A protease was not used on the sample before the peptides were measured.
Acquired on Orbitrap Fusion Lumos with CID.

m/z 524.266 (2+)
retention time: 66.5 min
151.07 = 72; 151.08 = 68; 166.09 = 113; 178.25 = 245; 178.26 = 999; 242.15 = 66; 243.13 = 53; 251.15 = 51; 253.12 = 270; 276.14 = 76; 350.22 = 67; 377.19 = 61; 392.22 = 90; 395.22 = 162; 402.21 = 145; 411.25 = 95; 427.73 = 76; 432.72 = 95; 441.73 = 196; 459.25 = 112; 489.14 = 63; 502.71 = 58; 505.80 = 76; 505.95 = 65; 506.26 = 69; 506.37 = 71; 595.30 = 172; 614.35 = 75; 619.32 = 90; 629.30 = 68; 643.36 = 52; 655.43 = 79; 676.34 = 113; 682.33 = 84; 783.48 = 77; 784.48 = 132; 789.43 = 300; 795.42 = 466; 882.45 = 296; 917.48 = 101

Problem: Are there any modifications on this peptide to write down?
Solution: No, there is none to report.

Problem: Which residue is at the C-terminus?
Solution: Residue: phenylalanine (F).

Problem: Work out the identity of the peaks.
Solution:
mz,ion
166.09,y1
253.12,y2
377.19,b3
432.72,b8-H2O²⁺
441.73,b8²⁺
595.30,b5
682.33,b6
795.42,b7
882.45,b8

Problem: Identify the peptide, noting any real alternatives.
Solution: GYRAFSLSF (99%)

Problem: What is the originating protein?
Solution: THO complex subunit 6 (THOC6, Q86W42), residues 333 to 341.

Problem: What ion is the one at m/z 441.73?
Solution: Ion b8²⁺ is the peak at m/z 441.73: the first 8 residues (GYRAFSLS), charge 2+.

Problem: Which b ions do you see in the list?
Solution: b3, b5, b6, b7 and b8.

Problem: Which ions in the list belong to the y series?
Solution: y1 and y2.